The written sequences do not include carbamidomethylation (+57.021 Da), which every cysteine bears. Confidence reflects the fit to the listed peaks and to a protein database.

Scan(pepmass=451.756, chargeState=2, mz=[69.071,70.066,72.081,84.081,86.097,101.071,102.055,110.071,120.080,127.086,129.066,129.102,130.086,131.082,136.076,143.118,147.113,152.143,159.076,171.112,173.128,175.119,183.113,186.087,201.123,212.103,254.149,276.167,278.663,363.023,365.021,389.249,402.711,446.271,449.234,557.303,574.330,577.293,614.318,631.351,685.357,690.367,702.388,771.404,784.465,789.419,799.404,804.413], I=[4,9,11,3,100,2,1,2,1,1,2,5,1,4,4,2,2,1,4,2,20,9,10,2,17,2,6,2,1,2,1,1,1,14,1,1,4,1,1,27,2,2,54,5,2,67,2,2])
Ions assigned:
ion	m/z
y1	175.119
y2	276.167
y3	389.249
y4	446.271
y5	574.330
y6	631.351
y7	702.388
y8	789.419
b2	201.123
y5-NH3	557.303
y5-H2O++	278.663
y7-NH3	685.357
y8-H2O	771.404
b2-H2O	183.113
b3-H2O	254.149
a2	173.128
int. AG	129.066
int. SA-CO	131.082
int. GL-CO	143.118
int. SA	159.076
int. GL	171.112
int. GQ	186.087
immonium L/I	86.097
immonium Q	101.071
Peptide matches:
* ISAGQGLTR | 99%
Elemental formula: C37H67N13O13 | Calculated monoisotopic mass: 901.4981 Da | Matched intensity: 85% | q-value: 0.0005 | Protein: NAD-specific glutamate dehydrogenase (gdhB, Q9HZE0) | Residues: 1267-1275 | Residues whose order the peaks leave open: none

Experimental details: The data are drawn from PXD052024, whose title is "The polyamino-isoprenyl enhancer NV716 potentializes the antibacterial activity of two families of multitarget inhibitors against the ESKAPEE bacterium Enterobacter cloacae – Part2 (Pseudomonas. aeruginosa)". The sample analysed here came from Pseudomonas aeruginosa BWHPSA046. Sample details: strain: PAO1; material: total cell lysate; extract: streptavidin enrichment of desthiobiotin-clicked proteins. Proteins were proteolysed with trypsin. Spectra were acquired on Q Exactive Plus. These are deconvoluted peaks, so an ion of higher charge, the precursor included, can appear at its 1+ m/z.